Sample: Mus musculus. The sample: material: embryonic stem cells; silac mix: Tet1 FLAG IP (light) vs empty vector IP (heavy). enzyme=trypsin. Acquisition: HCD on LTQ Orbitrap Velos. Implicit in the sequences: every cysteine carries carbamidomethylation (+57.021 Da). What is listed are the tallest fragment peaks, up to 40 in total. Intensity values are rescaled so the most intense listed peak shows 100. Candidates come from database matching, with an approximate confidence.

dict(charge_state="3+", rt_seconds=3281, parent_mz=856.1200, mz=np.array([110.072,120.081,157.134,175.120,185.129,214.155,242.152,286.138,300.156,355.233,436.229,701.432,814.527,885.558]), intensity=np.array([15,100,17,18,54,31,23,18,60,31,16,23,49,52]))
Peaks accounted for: 110.072 imm(H), 120.081 imm(F), 157.134 a2, 185.129 b2, 286.138 int. ADV, 300.156 b3, 436.229 int. LANH, 701.432 y6, 814.527 y7, 885.558 y8
Match: LADVDK(+6)DGLLDDEEFALANHLIK(+6) - 0.60
Neutral mass: 2565.338 Da